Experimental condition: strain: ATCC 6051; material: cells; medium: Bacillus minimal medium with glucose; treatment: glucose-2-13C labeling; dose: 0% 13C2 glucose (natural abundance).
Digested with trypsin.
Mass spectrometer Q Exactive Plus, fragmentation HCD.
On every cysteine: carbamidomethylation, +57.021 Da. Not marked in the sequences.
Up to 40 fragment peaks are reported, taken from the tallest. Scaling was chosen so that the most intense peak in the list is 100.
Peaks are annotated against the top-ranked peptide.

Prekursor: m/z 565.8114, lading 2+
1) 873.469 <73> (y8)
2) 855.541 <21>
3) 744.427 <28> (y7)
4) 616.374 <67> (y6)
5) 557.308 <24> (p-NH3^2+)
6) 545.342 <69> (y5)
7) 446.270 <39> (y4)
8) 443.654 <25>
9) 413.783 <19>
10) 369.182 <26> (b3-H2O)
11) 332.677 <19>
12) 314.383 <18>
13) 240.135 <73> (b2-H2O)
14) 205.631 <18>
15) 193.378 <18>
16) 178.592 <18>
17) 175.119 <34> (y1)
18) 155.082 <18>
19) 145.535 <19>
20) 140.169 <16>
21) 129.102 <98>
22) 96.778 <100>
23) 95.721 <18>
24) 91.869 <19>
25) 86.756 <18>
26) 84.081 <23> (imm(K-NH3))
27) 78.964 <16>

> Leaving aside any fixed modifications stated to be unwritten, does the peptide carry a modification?
The answer is no.

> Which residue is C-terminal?
R = arginine.

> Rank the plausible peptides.
  EKEQAVSALR 0.99

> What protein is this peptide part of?
ATP synthase subunit b (atpF, P37814, Bacillus subtilis), residues 122 to 131.